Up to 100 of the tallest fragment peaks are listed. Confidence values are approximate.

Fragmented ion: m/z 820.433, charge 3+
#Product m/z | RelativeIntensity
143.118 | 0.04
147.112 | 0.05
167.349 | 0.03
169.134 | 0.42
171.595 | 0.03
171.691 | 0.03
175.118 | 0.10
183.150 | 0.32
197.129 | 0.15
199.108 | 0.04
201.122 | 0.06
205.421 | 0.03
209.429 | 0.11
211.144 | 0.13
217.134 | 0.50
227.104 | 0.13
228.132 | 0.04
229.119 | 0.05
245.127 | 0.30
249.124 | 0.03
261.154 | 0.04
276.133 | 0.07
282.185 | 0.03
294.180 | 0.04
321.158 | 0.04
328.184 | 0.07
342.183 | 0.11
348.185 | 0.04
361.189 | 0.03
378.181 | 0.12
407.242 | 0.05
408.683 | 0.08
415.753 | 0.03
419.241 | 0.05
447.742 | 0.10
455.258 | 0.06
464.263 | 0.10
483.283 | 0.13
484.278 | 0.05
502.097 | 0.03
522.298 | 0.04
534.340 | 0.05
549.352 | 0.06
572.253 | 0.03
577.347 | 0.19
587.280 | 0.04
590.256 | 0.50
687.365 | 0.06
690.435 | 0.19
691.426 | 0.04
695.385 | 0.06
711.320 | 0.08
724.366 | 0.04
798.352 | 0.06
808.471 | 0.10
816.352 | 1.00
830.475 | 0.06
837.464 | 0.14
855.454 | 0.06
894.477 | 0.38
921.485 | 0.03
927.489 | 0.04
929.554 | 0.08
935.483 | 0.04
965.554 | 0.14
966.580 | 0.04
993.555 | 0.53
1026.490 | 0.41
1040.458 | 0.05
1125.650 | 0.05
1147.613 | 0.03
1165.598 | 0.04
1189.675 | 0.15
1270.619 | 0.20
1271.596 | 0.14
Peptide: AVVHGILM[+15.9949]GVPVPFPIPEPDGC[+71.0371]K
Probability: 0.90
Modifications: oxidation on M8 and propionamide on C22
Chemical formula: C113H179N27O30S2
Matched intensity: 76%
Backbone bonds with an ion: 15 of 22
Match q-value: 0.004
Protein match: NPC intracellular cholesterol transporter 2 (NPC2, P61916)
Residues: 72-94
Stretches of unproven order: A1-H4, P11-V12, P15-I16, P17-E18, P19-D20
What each peak is:
147.112	y1
321.158	y2
378.181	y3
590.256	y5
816.352	y7
408.683	y7++
1026.490	y9
587.280	y10++
1270.619	y11
407.242	b4
464.263	b5
577.347	b6
690.435	b7
837.464	b8
419.241	b8++
894.477	b9
447.742	b9++
993.555	b10
1189.675	b12
572.253	y5-H2O
798.352	y7-H2O
929.554	b10-CH4SO
143.118	a2
549.352	a6
965.554	a10
169.134	internal VP-CO
183.150	internal PI-CO
197.129	internal VP
199.108	internal PE-CO
211.144	internal PI
217.134	internal PF-CO
227.104	internal PE
245.127	internal PF
294.180	internal PVP
342.183	internal PFP

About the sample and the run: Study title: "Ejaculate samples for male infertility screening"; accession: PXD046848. Organism(s): Homo sapiens. Experimental condition: material: spermatozoa; clinical group: healthy normozoospermic fertile. Proteolysis: trypsin. Mass spectrometer used: Q Exactive HF.